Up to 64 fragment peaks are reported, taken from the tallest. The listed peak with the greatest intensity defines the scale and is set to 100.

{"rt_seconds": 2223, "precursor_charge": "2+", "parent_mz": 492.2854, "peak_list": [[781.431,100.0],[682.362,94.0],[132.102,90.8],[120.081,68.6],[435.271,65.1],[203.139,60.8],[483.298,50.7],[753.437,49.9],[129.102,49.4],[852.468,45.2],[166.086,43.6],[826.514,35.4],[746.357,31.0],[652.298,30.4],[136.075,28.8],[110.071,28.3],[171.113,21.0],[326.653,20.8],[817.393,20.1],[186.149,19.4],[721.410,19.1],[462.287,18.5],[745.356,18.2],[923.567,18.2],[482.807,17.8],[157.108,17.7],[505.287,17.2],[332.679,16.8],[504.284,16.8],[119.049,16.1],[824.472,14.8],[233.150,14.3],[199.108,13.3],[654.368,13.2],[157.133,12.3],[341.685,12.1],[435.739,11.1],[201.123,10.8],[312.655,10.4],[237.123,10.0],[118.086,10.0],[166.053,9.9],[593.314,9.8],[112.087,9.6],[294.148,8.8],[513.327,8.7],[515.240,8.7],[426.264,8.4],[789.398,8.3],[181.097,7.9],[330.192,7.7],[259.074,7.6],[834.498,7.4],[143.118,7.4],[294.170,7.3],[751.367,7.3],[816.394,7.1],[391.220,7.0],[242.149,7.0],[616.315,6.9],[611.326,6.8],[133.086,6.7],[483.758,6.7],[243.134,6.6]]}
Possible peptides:
1) RPNGVSAVAL - 90%
Error: +0.3 ppm; Explained intensity: 37%; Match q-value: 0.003; Protein: Splicing factor C9orf78 (C9orf78, Q9NZ63); Protein positions: 43-52; Species: Homo sapiens
Fragment assignments: 112.087 imm. R-NH3; 132.102 y1; 203.139 y2; 242.149 internal AVA; 332.679 b7-H2O++; 341.685 b7++; 391.220 b8++; 593.314 b6-H2O; 611.326 b6; 654.368 a7; 682.362 b7; 753.437 a8; 781.431 b8; 824.472 a9; 852.468 b9

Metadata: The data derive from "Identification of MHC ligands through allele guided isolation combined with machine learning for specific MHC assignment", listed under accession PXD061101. The sample analysed here came from Homo sapiens. Conditions of this sample: strain: LP-1; material: cell line MHC class I immunopeptides; extract: 20% acetonitrile C18 elution. The peptides were analyzed without enzymatic digestion. Instrument = Q Exactive; fragmentation = HCD.